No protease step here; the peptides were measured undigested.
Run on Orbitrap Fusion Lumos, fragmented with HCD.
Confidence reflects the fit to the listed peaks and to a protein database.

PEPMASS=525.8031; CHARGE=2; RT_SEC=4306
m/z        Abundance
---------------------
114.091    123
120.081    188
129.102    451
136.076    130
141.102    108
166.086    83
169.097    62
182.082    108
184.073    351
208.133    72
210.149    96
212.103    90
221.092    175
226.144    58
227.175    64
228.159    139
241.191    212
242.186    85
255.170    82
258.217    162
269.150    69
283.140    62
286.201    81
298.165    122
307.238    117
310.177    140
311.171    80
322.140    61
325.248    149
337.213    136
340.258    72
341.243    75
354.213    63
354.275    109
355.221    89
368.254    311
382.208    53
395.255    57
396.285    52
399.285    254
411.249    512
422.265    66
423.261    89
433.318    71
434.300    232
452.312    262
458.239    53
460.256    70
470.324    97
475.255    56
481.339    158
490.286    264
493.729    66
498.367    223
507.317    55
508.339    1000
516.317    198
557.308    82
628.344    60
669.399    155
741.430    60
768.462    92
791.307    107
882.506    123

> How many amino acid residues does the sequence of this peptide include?
Number of residues: 9.

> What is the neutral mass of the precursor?
The neutral mass is 1049.592 Da, from (m/z − 1.00728) × 2.

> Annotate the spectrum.
* 182.082 = y1+ +Y
* 310.177 = y2+ +K
* 423.261 = y3+ +L
* 669.399 = y5+ +FV
* 768.462 = y6+ +V
* 882.506 = y7+ +N
* 490.286 = y8++ +P
* 169.097 = b2+ +AP
* 283.140 = b3+ +N
* 382.208 = b4+ +V
* 628.344 = b6+ +FV
* 741.430 = b7+ +L
* 141.102 = a2+
* 354.213 = a4+
* 120.081 = imm(F)
* 136.076 = imm(Y)

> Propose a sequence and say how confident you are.
* APNVFVLKY 99%

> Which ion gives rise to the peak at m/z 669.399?
Peak at m/z 669.399, assigned y5+: the last 5 residues (FVLKY), charge 1+.

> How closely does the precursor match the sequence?
m/z (calc) = 525.8028; error = +0.6 ppm.

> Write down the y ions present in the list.
y1, y2, y3, y5, y6, y7 and y8.